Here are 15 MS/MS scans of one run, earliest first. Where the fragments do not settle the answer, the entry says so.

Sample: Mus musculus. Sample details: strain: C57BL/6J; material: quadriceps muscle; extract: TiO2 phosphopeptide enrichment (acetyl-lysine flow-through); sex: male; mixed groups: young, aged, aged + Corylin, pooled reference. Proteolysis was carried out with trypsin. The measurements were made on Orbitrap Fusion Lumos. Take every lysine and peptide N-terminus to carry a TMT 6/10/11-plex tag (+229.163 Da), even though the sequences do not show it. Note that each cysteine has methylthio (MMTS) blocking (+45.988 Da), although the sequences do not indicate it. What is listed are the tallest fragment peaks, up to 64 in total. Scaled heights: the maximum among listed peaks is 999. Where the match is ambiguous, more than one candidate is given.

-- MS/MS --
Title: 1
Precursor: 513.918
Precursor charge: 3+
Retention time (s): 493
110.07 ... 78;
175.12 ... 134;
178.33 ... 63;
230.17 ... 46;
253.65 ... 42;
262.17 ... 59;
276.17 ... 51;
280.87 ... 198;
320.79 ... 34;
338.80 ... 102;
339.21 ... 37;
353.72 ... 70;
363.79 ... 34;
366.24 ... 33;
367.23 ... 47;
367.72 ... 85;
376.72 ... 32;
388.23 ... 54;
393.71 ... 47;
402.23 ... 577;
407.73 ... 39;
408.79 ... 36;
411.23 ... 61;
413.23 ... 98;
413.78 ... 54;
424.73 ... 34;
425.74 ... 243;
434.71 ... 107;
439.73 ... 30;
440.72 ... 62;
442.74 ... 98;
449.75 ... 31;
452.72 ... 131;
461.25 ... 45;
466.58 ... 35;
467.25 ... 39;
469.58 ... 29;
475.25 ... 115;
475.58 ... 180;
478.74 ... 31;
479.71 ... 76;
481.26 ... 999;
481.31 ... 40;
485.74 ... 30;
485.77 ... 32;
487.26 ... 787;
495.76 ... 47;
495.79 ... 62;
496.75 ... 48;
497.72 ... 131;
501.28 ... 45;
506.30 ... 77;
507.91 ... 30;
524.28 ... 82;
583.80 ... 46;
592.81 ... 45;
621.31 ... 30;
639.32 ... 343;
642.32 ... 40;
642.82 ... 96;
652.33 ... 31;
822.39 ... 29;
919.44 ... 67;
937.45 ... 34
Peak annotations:
ion	m/z
y1+ +R	175.12
y2+ +T	276.17
y3+ +H	413.23
y5+ +PE	639.32
b1+ +H	367.23
b2++ +R	262.17
b4++ +PG	339.21
b5++ +G	367.72
y5-H2O+	621.31
y8-H3PO4+	822.39
y9-H3PO4+	919.44
b2-NH3+	506.30
b2-NH3++	253.65
b6-H3PO4++	402.23
b9-H3PO4++	583.80
prec-H3PO4+++	481.26
prec-H2O+++	507.91
H immonium	110.07
intact tag	230.17
Putative peptide: HRPGGS(ph)PEHTR, 99%
Elemental formula: C58[13C]4H100N22[15N]O21P | Calculated monoisotopic mass: 1538.7306 Da | Taxon: Mus musculus | Measured neutral mass: 1538.732 Da

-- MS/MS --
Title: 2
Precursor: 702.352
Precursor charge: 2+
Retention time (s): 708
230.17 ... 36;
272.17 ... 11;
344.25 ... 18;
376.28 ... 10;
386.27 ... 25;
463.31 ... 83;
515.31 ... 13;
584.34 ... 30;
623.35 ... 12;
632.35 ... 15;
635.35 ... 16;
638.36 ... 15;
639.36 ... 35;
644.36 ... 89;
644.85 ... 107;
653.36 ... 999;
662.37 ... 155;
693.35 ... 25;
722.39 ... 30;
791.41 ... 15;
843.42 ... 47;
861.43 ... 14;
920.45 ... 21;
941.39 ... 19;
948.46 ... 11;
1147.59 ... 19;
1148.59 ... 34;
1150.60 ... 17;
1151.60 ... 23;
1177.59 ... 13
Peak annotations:
ion	m/z
y1+ +K	376.28
y2+ +S	463.31
y4+ +GD	635.35
y5+ +S	722.39
b1+ +R	386.27
b2+ +E	515.31
b6+	941.39
y6-H3PO4+	791.41
y7-H3PO4+	920.45
b3-H3PO4+	584.34
b6-H3PO4+	843.42
prec-H3PO4++	653.36
prec-H2O++	693.35
intact tag	230.17
Putative peptide: RES(ph)SGDSK, 95%
Elemental formula: C48[13C]8H97N14[15N]2O23P | Calculated monoisotopic mass: 1402.6859 Da | Taxon: Mus musculus | Measured neutral mass: 1402.689 Da

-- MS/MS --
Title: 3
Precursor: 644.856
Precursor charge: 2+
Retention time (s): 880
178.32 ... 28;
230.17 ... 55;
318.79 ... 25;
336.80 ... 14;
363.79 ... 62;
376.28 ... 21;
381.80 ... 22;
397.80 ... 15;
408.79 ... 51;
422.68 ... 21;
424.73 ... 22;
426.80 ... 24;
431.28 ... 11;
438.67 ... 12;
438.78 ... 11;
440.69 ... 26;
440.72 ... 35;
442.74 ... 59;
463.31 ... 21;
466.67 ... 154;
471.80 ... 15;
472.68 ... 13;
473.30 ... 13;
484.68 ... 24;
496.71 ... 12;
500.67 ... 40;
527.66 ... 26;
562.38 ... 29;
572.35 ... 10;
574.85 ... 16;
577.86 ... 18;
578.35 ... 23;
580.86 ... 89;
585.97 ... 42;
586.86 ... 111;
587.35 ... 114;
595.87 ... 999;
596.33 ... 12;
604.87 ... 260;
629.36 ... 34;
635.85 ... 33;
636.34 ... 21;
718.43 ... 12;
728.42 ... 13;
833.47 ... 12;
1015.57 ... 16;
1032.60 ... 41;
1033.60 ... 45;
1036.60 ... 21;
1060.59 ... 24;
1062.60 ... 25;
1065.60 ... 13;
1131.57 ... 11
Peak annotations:
ion	m/z
y1+ +K	376.28
y2+ +S	463.31
y3+ +V	562.38
b2+ +SR	473.30
y5-H3PO4+	718.43
b4-H3PO4+	629.36
b5-H3PO4+	728.42
prec-H3PO4++	595.87
prec-H2O++	635.85
prec-NH3++	636.34
intact tag	230.17
Putative peptide: SRS(ph)SVSK, 50%; or SRSS(ph)VSK, 45%
Positional isomers that this scan does not fully resolve.
Taxon: Mus musculus | Measured neutral mass: 1287.697 Da

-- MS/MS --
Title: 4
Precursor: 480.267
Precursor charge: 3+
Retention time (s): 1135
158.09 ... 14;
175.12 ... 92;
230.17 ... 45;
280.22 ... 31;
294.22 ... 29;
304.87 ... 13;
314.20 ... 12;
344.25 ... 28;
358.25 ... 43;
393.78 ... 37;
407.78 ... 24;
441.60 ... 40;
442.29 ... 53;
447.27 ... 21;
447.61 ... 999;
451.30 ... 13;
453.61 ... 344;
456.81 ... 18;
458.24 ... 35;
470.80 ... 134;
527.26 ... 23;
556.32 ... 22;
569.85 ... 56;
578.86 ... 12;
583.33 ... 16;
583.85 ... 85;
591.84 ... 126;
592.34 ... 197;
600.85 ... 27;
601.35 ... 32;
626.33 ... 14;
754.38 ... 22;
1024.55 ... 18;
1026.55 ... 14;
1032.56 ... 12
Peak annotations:
ion	m/z
y1+ +R	175.12
y4+ +GPE	458.24
b1++ +K	294.22
b2++ +Q	358.25
b3++ +V	407.78
y1-NH3+	158.09
y5-H3PO4+	527.26
y6-H3PO4+	626.33
y7-H3PO4+	754.38
b4-H3PO4++	442.29
b5-H3PO4++	470.80
b7-H3PO4++	583.85
prec-H3PO4+++	447.61
intact tag	230.17
Putative peptide: KQVS(ph)GPER, 99%
Elemental formula: C53[13C]8H106N15[15N]2O20P | Calculated monoisotopic mass: 1437.7747 Da | Taxon: Mus musculus | Measured neutral mass: 1437.779 Da

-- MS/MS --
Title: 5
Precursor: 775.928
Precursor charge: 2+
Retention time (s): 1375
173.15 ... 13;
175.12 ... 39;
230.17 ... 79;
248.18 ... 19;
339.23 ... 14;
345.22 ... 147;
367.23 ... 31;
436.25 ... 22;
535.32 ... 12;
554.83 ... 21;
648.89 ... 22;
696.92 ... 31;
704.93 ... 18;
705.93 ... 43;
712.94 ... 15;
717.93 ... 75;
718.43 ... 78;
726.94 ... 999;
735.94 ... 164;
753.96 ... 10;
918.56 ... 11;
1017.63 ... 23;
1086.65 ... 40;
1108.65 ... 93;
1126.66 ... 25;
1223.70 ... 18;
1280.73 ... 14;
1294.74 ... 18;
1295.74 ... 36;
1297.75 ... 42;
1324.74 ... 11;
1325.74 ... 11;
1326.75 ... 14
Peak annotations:
ion	m/z
y1+ +R	175.12
y3+ +GL	345.22
y6+ +KTD	918.56
y7+ +V	1017.63
b1+ +H	367.23
y8-H3PO4+	1086.65
b2-H3PO4+	436.25
b3-H3PO4+	535.32
b6-H3PO4+	1108.65
b6-H3PO4++	554.83
a1+	339.23
prec-H3PO4++	726.94
intact tag	230.17
Putative peptide: HS(ph)VKTDGLR, 99%
Elemental formula: C58[13C]8H114N17[15N]2O21P | Calculated monoisotopic mass: 1549.8383 Da | Taxon: Mus musculus | Measured neutral mass: 1549.841 Da

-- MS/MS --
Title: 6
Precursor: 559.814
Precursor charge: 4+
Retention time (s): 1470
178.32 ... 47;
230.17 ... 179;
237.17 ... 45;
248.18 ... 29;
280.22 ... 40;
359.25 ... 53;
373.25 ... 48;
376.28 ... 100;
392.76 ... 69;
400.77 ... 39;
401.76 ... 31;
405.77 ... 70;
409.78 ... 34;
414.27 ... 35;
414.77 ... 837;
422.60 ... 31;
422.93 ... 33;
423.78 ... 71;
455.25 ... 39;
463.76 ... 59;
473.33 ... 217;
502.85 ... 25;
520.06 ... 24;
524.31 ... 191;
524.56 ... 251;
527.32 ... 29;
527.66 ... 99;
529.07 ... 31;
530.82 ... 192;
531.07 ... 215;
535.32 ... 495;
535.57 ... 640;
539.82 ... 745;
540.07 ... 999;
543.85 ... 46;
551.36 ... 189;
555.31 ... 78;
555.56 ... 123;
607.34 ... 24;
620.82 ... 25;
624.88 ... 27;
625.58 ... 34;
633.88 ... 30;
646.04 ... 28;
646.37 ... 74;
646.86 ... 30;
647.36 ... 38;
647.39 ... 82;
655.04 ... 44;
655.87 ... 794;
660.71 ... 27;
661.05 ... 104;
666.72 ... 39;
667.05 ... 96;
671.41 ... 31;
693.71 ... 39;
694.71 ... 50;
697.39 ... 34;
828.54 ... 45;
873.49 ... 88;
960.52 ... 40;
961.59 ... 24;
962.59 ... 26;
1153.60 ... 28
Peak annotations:
ion	m/z
y1+ +K	376.28
y2+ +P	473.33
y2++	237.17
y4+ +SS	647.39
y6+ +PE	873.49
y7+ +S	960.52
y9++ +PR	607.34
y10++ +P	655.87
b3++ +KGT	373.25
b4++ +T(ph)	463.76
b8+++	455.25
y10-H2O++	646.86
y10-NH3++	647.36
y11-H3PO4++	697.39
b4-H3PO4+	828.54
b4-H3PO4++	414.77
prec-H3PO4++++	535.32
prec-H2O++++	555.31
prec-NH3++++	555.56
intact tag	230.17
prec-H3PO4++++ M+1	535.57
Putative peptide: KGTT(ph)PPRSPESSPK, 99%
Elemental formula: C86[13C]12H166N22[15N]3O31P | Calculated monoisotopic mass: 2235.2233 Da | Taxon: Mus musculus | Measured neutral mass: 2235.227 Da

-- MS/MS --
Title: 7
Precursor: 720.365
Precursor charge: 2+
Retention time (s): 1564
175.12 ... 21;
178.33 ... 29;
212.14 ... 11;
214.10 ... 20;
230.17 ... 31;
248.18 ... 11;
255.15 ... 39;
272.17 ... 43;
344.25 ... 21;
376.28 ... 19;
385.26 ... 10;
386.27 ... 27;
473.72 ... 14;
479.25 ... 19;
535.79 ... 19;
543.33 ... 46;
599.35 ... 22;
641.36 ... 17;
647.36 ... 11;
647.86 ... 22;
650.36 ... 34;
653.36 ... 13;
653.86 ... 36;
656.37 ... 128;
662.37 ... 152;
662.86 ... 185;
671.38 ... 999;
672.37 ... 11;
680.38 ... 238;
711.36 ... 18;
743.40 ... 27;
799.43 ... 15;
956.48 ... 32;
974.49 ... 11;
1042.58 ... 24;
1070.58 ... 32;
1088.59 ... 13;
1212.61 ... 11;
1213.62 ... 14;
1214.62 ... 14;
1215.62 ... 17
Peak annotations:
ion	m/z
y1+ +R	175.12
y2+ +P	272.17
y3+ +L	385.26
y5+ +SA	543.33
y6+ +E	672.37
y7+ +A	743.40
b1+ +R	386.27
y2-NH3+	255.15
y10-H3PO4+	956.48
b4-H3PO4+	599.35
b6-H3PO4+	799.43
b8-H3PO4++	479.25
b9-H3PO4+	1070.58
b9-H3PO4++	535.79
prec-H3PO4++	671.38
prec-H2O++	711.36
intact tag	230.17
Putative peptide: RGSS(ph)AESALPR, 60%; or RGS(ph)SAESALPR, 40%
Positional isomers that this scan does not fully resolve.
Taxon: Mus musculus | Measured neutral mass: 1438.715 Da

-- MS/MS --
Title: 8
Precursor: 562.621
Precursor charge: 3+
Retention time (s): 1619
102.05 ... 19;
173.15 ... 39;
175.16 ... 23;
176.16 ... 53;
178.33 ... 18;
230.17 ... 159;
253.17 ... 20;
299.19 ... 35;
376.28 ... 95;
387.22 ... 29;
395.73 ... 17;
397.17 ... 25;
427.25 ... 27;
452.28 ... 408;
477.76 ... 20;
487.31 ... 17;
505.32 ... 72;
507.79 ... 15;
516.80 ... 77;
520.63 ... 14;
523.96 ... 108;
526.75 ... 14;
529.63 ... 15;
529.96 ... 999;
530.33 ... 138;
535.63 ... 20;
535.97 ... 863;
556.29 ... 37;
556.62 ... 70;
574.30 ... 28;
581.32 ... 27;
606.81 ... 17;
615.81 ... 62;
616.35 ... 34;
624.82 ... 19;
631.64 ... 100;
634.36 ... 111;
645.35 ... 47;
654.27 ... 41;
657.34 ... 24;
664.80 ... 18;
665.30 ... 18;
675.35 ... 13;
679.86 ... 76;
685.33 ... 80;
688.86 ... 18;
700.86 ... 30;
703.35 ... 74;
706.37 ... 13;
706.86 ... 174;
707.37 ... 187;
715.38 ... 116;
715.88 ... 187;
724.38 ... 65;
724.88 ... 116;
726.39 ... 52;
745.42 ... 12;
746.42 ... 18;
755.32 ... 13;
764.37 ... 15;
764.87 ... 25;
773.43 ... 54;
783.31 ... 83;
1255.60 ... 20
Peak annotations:
ion	m/z
y1+ +K	376.28
y2+ +E	505.32
y2++	253.17
y3+ +E	634.36
y4++ +R	395.73
y5++ +L	452.28
y6++ +E	516.80
y7++ +E	581.32
y8++ +Q	645.35
b1+ +S(ph)	397.17
b3+ +QE	654.27
b4+ +E	783.31
b6++ +LR	526.75
y2-H2O+	487.31
y3-H2O+	616.35
y4-NH3+	773.43
y4-NH3++	387.22
y6-H2O++	507.79
b2-H3PO4+	427.25
b3-H3PO4+	556.29
b4-H3PO4+	685.33
b6-H3PO4++	477.76
b8-H3PO4++	606.81
a4+	755.32
prec-H3PO4+++	529.96
prec-H2O+++	556.62
E immonium	102.05
intact tag	230.17
Putative peptide: S(ph)QEELREEK, 99%
Elemental formula: C62[13C]8H119N16[15N]2O27P | Calculated monoisotopic mass: 1684.8439 Da | Taxon: Mus musculus | Measured neutral mass: 1684.841 Da

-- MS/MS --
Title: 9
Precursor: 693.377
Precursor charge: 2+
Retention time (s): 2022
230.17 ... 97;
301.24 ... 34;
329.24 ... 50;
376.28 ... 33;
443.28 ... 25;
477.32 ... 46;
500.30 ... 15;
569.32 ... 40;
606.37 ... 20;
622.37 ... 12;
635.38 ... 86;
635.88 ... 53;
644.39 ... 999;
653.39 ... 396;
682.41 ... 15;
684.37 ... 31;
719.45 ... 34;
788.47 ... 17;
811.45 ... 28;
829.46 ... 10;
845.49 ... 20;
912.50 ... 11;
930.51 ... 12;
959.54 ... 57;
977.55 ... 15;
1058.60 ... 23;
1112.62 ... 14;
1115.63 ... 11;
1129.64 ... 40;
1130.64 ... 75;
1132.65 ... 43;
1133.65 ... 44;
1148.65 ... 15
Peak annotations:
ion	m/z
y1+ +K	376.28
y2+ +T	477.32
y3+ +E	606.37
y4+ +L	719.45
b1+ +V	329.24
b2+ +N	443.28
b3+ +G	500.30
y5-H3PO4+	788.47
y6-H3PO4+	845.49
y7-H3PO4+	959.54
b4-H3PO4+	569.32
b5-H3PO4+	682.41
b6-H3PO4+	811.45
b7-H3PO4+	912.50
a1+	301.24
prec-H3PO4++	644.39
prec-H2O++	684.37
intact tag	230.17
Putative peptide: VNGS(ph)LETK, 99%
Elemental formula: C51[13C]8H103N12[15N]2O21P | Calculated monoisotopic mass: 1384.7369 Da | Taxon: Mus musculus | Measured neutral mass: 1384.739 Da

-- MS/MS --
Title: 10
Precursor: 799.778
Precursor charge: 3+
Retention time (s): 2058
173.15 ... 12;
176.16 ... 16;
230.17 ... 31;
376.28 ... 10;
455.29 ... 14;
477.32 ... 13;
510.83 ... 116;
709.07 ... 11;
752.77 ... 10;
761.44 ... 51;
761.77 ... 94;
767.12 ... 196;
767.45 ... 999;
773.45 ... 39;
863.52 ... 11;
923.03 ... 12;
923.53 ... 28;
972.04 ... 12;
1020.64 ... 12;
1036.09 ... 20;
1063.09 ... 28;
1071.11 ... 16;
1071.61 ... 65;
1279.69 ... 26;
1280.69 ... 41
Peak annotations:
ion	m/z
y1+ +K	376.28
y2+ +T	477.32
y5+ +GKE	1020.64
y5++	510.83
y13++	923.03
b2-H3PO4+	455.29
b10-H3PO4+	1279.69
prec-H3PO4+++	767.12
intact tag	230.17
Putative peptide: S(ph)RPLNAVSQDGKETK, 70%; or SRPLNAVS(ph)QDGKETK, 20%
Positional isomers that this scan does not fully resolve.
Measured neutral mass: 2396.312 Da

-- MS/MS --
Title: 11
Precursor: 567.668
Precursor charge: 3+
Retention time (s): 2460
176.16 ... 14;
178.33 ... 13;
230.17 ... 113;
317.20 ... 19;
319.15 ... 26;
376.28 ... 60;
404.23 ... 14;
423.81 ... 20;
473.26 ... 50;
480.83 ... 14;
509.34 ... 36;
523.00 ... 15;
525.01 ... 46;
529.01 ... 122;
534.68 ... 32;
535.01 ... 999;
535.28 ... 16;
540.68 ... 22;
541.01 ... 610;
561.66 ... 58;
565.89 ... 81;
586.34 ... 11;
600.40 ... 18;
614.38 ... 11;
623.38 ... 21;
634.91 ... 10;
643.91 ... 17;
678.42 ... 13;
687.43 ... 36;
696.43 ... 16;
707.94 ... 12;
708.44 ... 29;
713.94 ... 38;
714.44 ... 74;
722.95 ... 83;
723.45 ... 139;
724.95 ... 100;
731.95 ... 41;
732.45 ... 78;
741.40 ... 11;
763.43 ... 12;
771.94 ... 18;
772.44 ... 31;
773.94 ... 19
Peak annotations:
ion	m/z
y1+ +K	376.28
y3++ +LK	423.81
y4++ +N	480.83
y5++ +G	509.34
y6++ +L	565.89
b1+ +S	317.20
b2+ +S	404.23
y7-H3PO4++	600.40
y8-H3PO4++	643.91
b3-H3PO4+	473.26
b4-H3PO4+	586.34
b8-H3PO4++	614.38
prec-H3PO4+++	535.01
prec-H2O+++	561.66
intact tag	230.17
Putative peptide: SSS(ph)LGNLKK, 98%
Elemental formula: C63[13C]12H133N15[15N]3O23P | Calculated monoisotopic mass: 1699.9842 Da | Taxon: Mus musculus | Measured neutral mass: 1699.982 Da

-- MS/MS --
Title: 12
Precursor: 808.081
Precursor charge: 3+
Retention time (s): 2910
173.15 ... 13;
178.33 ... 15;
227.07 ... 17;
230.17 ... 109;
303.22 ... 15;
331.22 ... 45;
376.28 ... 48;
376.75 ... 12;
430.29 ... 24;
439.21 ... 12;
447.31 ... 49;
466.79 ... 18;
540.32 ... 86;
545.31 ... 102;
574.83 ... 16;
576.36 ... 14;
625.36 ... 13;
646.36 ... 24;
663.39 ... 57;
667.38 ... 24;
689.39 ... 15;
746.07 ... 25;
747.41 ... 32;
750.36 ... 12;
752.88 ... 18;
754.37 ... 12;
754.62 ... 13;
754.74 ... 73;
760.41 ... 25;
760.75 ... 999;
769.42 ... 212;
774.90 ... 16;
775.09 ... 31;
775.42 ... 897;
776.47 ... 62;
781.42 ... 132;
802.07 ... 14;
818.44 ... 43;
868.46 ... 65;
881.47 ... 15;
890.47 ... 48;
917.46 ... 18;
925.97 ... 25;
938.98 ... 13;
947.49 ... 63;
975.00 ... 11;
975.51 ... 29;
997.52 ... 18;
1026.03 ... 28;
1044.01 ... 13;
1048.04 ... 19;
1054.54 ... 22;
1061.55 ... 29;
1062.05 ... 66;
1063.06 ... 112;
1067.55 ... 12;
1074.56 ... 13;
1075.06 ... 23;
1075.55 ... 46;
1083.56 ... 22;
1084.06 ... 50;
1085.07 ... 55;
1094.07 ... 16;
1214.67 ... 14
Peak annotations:
ion	m/z
y1+ +K	376.28
y2+ +A	447.31
y3+ +E	576.36
y4+ +S	663.39
y5+ +I	776.47
y6++ +R	466.79
y7++ +F	540.32
b1+ +T	331.22
b2+ +V	430.29
b3+ +D	545.31
b4+ +T	646.36
b5+ +T	747.41
b6+ +A	818.44
b7+ +E	947.49
b8+ +Q	1075.55
y8-H3PO4++	574.83
y9-H3PO4++	625.36
y10-H3PO4++	689.39
y14-H3PO4++	890.47
y16-H3PO4++	997.52
b12-H3PO4++	774.90
b16-H3PO4++	975.00
a1+	303.22
prec-H3PO4+++	775.42
prec-H2O+++	802.07
intact tag	230.17
Putative peptide: TVDTTAEQTS(ph)FRISEAK, 95%
Elemental formula: C95[13C]8H171N24[15N]2O38P | Calculated monoisotopic mass: 2421.2194 Da | Taxon: Mus musculus | Measured neutral mass: 2421.221 Da

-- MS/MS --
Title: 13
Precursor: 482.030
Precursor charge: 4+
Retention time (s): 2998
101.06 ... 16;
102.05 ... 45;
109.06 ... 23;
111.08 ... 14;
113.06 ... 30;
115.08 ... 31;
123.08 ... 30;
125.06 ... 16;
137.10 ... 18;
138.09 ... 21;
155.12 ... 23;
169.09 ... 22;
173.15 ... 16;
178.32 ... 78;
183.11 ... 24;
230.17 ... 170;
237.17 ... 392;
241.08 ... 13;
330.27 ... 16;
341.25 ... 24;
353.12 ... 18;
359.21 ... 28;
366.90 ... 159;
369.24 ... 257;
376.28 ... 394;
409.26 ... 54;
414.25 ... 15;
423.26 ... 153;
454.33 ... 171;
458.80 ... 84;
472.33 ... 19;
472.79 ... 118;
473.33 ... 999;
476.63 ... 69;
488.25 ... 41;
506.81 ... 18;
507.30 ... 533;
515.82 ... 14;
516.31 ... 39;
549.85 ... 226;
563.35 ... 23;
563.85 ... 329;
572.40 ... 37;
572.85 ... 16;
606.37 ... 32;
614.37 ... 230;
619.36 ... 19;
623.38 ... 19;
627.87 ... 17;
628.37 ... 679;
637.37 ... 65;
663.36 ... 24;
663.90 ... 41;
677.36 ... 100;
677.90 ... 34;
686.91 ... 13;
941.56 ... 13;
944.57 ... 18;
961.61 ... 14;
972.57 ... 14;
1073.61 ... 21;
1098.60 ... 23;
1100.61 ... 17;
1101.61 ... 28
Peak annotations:
ion	m/z
y1+ +K	376.28
y2+ +P	473.33
y2++	237.17
y3+ +V	572.40
b1+ +E	359.21
b2+ +E	488.25
b3++ +K	423.26
b4+ +V	944.57
b4++	472.79
b7++ +S(ph)IE	677.36
b3-H2O++	414.25
b5-H3PO4++	507.30
b6-H3PO4++	563.85
b7-H3PO4++	628.37
b8-H3PO4++	677.90
E immonium	102.05
intact tag	230.17
Putative peptide: EEKVS(ph)IEVPK, 99%
Elemental formula: C75[13C]12H149N15[15N]3O27P | Calculated monoisotopic mass: 1924.0891 Da | Taxon: Mus musculus | Measured neutral mass: 1924.091 Da

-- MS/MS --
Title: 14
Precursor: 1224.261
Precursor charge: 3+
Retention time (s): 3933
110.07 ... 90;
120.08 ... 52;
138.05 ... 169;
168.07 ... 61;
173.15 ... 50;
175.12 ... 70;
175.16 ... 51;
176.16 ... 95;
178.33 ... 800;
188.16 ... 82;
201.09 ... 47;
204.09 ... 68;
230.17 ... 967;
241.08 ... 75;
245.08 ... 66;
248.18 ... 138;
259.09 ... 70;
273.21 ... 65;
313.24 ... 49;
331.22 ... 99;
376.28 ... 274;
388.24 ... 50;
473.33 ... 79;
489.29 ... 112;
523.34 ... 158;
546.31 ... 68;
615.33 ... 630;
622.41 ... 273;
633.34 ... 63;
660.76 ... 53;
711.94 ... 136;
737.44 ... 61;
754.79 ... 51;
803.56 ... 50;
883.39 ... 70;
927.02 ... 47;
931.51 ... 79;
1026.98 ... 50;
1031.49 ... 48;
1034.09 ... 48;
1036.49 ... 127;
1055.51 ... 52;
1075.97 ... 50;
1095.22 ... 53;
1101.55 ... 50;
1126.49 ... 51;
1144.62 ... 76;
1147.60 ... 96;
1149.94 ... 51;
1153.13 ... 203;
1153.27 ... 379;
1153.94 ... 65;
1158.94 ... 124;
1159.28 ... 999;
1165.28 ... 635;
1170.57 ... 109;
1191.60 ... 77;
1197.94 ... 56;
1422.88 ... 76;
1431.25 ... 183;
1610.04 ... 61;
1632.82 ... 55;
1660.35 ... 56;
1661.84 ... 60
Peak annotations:
ion	m/z
y1+ +K	376.28
y2+ +F	523.34
y3+ +V	622.41
y4+ +D	737.44
y9+	1422.88
y9++	711.94
y17++	1153.13
b1+ +T	331.22
b2+ +G	388.24
b3+ +T	489.29
b4+ +G	546.31
y17-NH3++	1144.62
b5-H3PO4+	615.33
b10-H3PO4+	1101.55
b19-H3PO4++	1075.97
prec-H3PO4+++	1191.60
F immonium	120.08
intact tag	230.17
Putative peptide: TGTGS(ph)PFAGNS(ph)PAREGEQDAGSLKDVFK, 90%
Elemental formula: C144[13C]12H249N38[15N]3O56P2 | Calculated monoisotopic mass: 3669.7686 Da | Taxon: Mus musculus | Measured neutral mass: 3669.761 Da

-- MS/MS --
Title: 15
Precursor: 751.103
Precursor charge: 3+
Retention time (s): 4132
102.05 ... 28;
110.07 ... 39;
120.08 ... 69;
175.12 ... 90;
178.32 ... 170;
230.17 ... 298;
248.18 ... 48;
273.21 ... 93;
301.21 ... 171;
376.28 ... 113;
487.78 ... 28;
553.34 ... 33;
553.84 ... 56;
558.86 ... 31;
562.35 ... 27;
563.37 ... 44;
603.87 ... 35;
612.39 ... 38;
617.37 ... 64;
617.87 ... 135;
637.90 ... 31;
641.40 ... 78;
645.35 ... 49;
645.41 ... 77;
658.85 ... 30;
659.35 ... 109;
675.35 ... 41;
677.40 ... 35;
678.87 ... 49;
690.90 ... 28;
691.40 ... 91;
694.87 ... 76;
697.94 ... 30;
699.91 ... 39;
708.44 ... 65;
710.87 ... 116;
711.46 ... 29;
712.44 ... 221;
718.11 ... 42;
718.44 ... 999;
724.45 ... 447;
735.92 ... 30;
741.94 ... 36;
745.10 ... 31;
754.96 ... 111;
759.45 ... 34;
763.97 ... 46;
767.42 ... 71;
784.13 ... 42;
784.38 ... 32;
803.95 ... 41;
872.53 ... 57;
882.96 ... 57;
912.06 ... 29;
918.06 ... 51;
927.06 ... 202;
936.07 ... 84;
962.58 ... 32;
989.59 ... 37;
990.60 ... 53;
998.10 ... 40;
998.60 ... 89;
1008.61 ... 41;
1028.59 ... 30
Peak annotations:
ion	m/z
y1+ +R	175.12
y5+	645.41
y6+ +N	759.45
y7+ +L	872.53
b1+ +A	301.21
b4+ +PTI	612.39
b5+ +V	711.46
b7++ +GK	563.37
b11++	803.95
y9-H3PO4+	1028.59
y15-H3PO4++	927.06
b9-H3PO4++	641.40
b10-H3PO4++	697.94
b11-H3PO4++	754.96
a1+	273.21
prec-H3PO4+++	718.44
prec-H2O+++	745.10
F immonium	120.08
intact tag	230.17
Putative peptide: APTIVGKSS(ph)LNPILFR, 65%; or APTIVGKS(ph)SLNPILFR, 30%
Positional isomers that this scan does not fully resolve.
Taxon: Mus musculus | Measured neutral mass: 2250.287 Da